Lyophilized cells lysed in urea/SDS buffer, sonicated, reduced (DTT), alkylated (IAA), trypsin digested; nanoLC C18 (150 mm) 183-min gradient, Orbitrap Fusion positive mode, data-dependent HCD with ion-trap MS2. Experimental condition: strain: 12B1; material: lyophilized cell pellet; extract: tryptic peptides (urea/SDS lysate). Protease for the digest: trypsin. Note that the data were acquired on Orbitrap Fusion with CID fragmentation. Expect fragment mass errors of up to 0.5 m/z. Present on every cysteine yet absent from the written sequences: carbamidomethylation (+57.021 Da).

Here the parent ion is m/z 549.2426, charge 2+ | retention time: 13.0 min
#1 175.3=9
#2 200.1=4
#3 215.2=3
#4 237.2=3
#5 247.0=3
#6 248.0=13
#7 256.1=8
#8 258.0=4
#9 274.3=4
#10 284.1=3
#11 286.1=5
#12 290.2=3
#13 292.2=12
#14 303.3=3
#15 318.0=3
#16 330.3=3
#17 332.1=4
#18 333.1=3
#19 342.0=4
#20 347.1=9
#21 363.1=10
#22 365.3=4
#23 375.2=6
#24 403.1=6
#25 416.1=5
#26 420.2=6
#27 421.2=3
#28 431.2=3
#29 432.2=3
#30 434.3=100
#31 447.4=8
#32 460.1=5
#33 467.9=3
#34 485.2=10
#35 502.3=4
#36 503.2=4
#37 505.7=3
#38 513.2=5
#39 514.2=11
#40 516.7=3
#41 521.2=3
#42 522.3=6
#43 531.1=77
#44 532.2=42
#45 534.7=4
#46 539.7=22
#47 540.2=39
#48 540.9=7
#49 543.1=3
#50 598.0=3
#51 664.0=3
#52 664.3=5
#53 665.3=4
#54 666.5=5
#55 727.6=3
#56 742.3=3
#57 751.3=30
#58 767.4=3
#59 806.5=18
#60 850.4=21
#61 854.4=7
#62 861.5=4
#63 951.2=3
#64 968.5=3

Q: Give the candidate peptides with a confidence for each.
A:
  YQAASDSEAR [0.95]

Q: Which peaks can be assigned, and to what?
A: 434.3 -> b(4); 540.2 -> precursor-H2O(2+); 806.5 -> y(8); 292.2 -> b(2); 363.1 -> b(3); 175.3 -> y(1); 375.2 -> y(3); 664.3 -> y(6); 503.2 -> b(5)-H2O; 274.3 -> b(2)-H2O; 521.2 -> b(5)

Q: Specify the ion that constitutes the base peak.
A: m/z 434.3 represents b(4), namely the first 4 residues (YQAA), charge 1+.